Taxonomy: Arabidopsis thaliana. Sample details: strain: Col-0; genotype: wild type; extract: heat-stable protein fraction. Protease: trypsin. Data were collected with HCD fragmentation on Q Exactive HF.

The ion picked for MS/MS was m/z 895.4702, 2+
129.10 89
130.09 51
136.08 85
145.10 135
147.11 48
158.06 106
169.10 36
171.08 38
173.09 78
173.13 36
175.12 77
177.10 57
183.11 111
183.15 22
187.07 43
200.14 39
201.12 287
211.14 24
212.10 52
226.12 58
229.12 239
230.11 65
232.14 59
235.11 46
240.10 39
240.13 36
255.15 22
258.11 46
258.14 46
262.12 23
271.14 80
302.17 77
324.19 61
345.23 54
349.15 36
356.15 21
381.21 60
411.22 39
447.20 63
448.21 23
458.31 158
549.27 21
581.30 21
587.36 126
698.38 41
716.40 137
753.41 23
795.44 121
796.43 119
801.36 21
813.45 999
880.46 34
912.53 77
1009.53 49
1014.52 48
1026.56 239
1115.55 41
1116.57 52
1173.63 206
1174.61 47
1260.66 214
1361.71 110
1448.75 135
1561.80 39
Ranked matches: {"EVLSTSFNVPEELLGR": "99%"}
Mods: none
Elemental formula: C79H128N20O27
Monoisotopic mass: 1788.9258 Da
Share of listed intensity explained: 63%
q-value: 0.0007
Neutral mass: 1788.926 Da
Residues whose order the peaks leave open: E1-V2, N8-V9
Ion assignments:
175.12  y1
201.12  a2
229.12  b2
232.14  y2
235.11  int SF
262.12  int FN
324.19  b3-H2O
345.23  y3
349.15  int SFN
356.15  int PEE
411.22  b4-H2O
458.31  y4
587.36  y5
698.38  y6-H2O
716.40  y6
795.44  y7-H2O
796.43  y7-NH3
813.45  y7
1009.53  y9-NH3
1026.56  y9
1173.63  y10
1260.66  y11
1361.71  y12
1448.75  y13